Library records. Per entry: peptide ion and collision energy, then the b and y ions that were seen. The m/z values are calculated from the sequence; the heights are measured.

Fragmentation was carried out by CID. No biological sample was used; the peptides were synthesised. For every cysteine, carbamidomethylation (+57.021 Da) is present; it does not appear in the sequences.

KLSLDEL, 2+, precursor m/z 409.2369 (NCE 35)
686.372 (100.0) b6, 576.288 (13.0) y5, 557.329 (20.0) b5, 489.255 (4.0) y4, 442.302 (15.0) b4
376.171 (10.0) y3, 343.690 (13.0) b6++, 329.218 (10.0) b3, 261.145 (7.0) y2, 242.186 (9.0) b2
132.102 (22.0) y1

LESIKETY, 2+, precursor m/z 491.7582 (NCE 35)
801.435 (27.5) b7, 740.383 (53.6) y6, 700.388 (2.9) b6, 653.350 (11.6) y5, 540.266 (100.0) y4
443.250 (2.9) b4, 435.216 (1.4) y7++, 412.171 (7.2) y3, 401.221 (5.8) b7++, 370.695 (23.2) y6++
330.166 (1.4) b3, 283.129 (14.5) y2, 243.134 (10.1) b2, 182.081 (88.4) y1

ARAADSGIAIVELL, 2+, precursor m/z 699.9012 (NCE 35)
1267.700 (4.7) b13, 1171.657 (2.3) y12, 1154.616 (51.2) b12, 1025.574 (48.8) b11, 926.505 (100.0) b10
914.556 (25.6) y9, 827.524 (14.0) y8, 813.421 (74.4) b9, 770.502 (16.3) y7, 742.384 (48.8) b8
664.383 (4.7) y13++, 657.418 (60.4) y6, 634.354 (83.7) b13++, 629.300 (46.5) b7, 586.381 (41.9) y5
577.812 (88.4) b12++, 572.279 (11.6) b6, 513.291 (20.9) b11++, 485.247 (14.0) b5, 473.297 (30.2) y4
463.756 (11.6) b10++, 407.214 (2.3) b9++, 374.229 (11.6) y3, 371.696 (2.3) b8++, 370.220 (2.3) b4
299.183 (2.3) b3, 245.186 (14.0) y2

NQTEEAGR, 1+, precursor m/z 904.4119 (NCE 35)
790.369 (16.0) y7, 730.300 (3.0) b7, 673.279 (14.0) b6, 662.310 (43.0) y6, 602.242 (19.0) b5
561.263 (22.0) y5, 473.199 (7.0) b4, 432.220 (100.0) y4, 344.156 (4.0) b3, 303.178 (50.0) y3

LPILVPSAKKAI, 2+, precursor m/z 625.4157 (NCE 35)
1136.740 (1.0) y11, 1118.730 (4.0) b11, 1047.693 (4.0) b10, 1039.687 (6.0) y10, 926.603 (11.0) y9
919.598 (4.0) b9, 813.519 (22.0) y8, 791.503 (5.0) b8, 714.451 (100.0) y7, 617.398 (30.0) y6
568.874 (58.0) y11++, 559.868 (66.0) b11++, 536.381 (50.0) b5, 530.366 (3.0) y5, 524.350 (20.0) b10++
520.347 (8.0) y10++, 463.805 (4.0) y9++, 460.302 (2.0) b9++, 459.329 (10.0) y4, 437.312 (19.0) b4
407.263 (2.0) y8++, 357.729 (2.0) y7++, 331.234 (5.0) y3, 324.228 (21.0) b3, 211.144 (6.0) b2

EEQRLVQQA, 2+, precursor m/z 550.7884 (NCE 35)
883.463 (56.7) b7, 842.484 (7.8) y7, 755.405 (86.7) b6, 714.426 (5.6) y6, 656.336 (15.6) b5
558.325 (2.2) y5, 543.252 (14.4) b4, 506.265 (100.0) b8++, 486.267 (2.2) y8++, 445.241 (14.4) y4
442.235 (8.9) b7++, 421.746 (4.4) y7++, 387.151 (2.2) b3, 378.206 (1.1) b6++, 346.172 (61.1) y3
328.672 (54.4) b5++, 259.092 (3.3) b2, 218.114 (33.3) y2

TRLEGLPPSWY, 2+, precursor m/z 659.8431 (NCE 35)
1137.605 (3.0) b10, 1061.530 (1.0) y9, 951.526 (8.0) b9, 819.404 (2.0) y7, 767.441 (5.0) b7
670.388 (100.0) b6, 649.298 (74.0) y5, 569.306 (28.0) b10++, 557.304 (2.0) b5, 552.245 (4.0) y4
500.283 (4.0) b4, 432.751 (1.0) b8++, 368.160 (3.0) y2

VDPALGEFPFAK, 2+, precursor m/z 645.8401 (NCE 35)
1076.578 (3.0) y10, 908.488 (5.0) y8, 829.409 (4.0) b8, 795.404 (20.0) y7, 738.382 (2.0) y6
682.341 (3.0) b7, 609.340 (4.0) y5, 596.306 (1.0) y11++, 553.298 (2.0) b6, 538.792 (100.0) y10++
496.277 (14.0) b5, 462.271 (4.0) y4, 383.193 (2.0) b4

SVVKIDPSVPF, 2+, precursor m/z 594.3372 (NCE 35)
925.535 (100.0) b9, 642.382 (4.0) b6, 546.292 (4.0) y5, 527.355 (2.0) b5, 511.798 (3.0) b10++
463.271 (1.0) b9++, 264.181 (7.0) b5++, 263.139 (56.0) y2

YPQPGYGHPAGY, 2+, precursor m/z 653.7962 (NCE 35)
1046.469 (5.0) y10, 918.410 (100.0) y9, 900.400 (57.0) b8, 821.358 (7.0) y8, 764.336 (3.0) y7
763.341 (3.0) b7, 706.320 (5.0) b6, 601.273 (17.0) y6, 572.265 (26.0) y11++, 563.259 (24.0) b11++
544.251 (1.0) y5, 543.256 (2.0) b5, 534.749 (35.0) b10++, 523.738 (6.0) y10++, 499.230 (4.0) b9++
486.235 (2.0) b4, 459.709 (1.0) y9++, 450.704 (5.0) b8++, 411.182 (4.0) y8++, 407.193 (39.0) y4
389.182 (14.0) b3, 310.140 (2.0) y3, 261.123 (3.0) b2, 239.103 (3.0) y2

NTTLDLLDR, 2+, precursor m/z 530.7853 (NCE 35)
886.452 (3.0) b8, 845.473 (100.0) y7, 771.425 (7.0) b7, 744.425 (47.0) y6, 658.341 (6.0) b6
631.341 (53.0) y5, 545.257 (4.0) b5, 516.314 (12.0) y4, 473.764 (7.0) y8++, 430.230 (10.0) b4
423.240 (3.0) y7++, 403.230 (15.0) y3, 317.146 (6.0) b3, 290.146 (15.0) y2, 216.098 (37.0) b2
175.119 (2.0) y1